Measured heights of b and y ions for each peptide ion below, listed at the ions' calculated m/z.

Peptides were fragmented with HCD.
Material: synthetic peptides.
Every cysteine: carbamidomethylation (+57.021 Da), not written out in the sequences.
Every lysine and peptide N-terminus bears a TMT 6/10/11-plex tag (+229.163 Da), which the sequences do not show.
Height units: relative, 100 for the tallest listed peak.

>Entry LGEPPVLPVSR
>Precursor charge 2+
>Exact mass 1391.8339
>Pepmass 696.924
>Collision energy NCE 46
#MZ,abundance,Annotation
175.119,38,y1
262.151,9,y2
343.254,30,b1
361.219,2,y3
400.276,36,b2
458.272,33,y4
529.318,100,b3
571.356,11,y5
626.371,37,b4
670.425,4,y6
723.424,3,b5
767.477,11,y7
822.492,17,b6
864.530,56,y8
935.576,5,b7
1050.594,5,y10

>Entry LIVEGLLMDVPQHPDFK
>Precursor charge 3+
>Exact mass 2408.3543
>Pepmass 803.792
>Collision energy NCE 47
#MZ,abundance,Annotation
343.254,100,b1
368.216,5,y4(2+)
376.276,40,y1
436.745,2,y5(2+)
456.338,90,b2
523.344,92,y2
555.407,47,b3
638.371,22,y3
684.449,34,b4
735.424,67,y4
741.471,86,b5
854.555,44,b6
872.483,3,y5
967.639,14,b7
1097.594,2,y7
1098.679,2,b8
1213.706,9,b9

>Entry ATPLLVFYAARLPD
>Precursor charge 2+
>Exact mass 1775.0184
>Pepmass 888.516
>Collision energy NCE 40
#MZ,abundance,Annotation
231.098,32,y2
301.207,100,b1
344.182,5,y3
402.255,65,b2
499.308,1,b3
500.283,6,y4
571.320,5,y5
612.392,38,b4
642.357,8,y6
716.929,16,b11(2+)
725.476,53,b5
805.420,11,y7
824.544,38,b6
952.489,16,y8
971.613,16,b7
1051.557,13,y9
1134.676,4,b8
1164.641,10,y10
1205.713,3,b9
1276.750,4,b10
1277.725,6,y11
1374.778,35,y12
1475.826,7,y13